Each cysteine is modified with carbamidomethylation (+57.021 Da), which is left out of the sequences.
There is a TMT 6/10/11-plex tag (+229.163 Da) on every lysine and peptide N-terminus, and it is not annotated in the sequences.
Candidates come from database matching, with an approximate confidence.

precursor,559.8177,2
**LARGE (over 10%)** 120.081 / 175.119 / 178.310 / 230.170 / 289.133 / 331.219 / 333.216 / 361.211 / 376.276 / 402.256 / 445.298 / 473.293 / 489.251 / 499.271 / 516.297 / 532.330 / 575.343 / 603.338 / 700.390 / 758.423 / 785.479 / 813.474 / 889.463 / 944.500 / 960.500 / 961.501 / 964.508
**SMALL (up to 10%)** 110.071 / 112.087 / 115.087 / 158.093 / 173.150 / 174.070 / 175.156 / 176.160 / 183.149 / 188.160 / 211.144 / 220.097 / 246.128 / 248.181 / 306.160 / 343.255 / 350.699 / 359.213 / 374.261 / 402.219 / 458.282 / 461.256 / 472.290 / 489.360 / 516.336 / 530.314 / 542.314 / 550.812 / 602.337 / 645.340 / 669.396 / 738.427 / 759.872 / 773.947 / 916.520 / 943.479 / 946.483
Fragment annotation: imm(R-NH3) = 112.087, y1-NH3 = 158.093, y1 = 175.119, internal-PI-CO = 183.149, internal-PI = 211.144, intact tag = 230.170, y2-NH3 = 289.133, y2 = 306.160, a1 = 333.216, b1 = 361.211, y3-NH3 = 402.219, y4-NH3 = 499.271, y4 = 516.297, precursor-H2O²⁺ = 550.812, a3 = 575.343, b3 = 603.338, y5 = 645.340, b4 = 700.390, y6 = 758.423, a5 = 785.479, b5 = 813.474
ID: MLEPIMR
P(correct): 0.99
Lower-ranked matches: none in contention
Mods: only the fixed ones; Formula: C46[13C]4H88N11[15N]O12S2; Error: +1.6 ppm; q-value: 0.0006

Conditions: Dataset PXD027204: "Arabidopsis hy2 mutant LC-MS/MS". The origin of the sample is Arabidopsis thaliana. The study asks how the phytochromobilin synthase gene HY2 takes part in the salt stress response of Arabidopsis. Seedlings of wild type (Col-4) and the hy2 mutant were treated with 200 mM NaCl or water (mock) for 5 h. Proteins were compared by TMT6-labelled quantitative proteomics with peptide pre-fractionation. Sample details: strain: Col-4; material: seedlings; genotype: wild type; medium: half-strength Murashige and Skoog, 1% sucrose, agar; fraction: 5. Protease: trypsin. The instrument in this experiment was Orbitrap Fusion Lumos; ions were fragmented by HCD.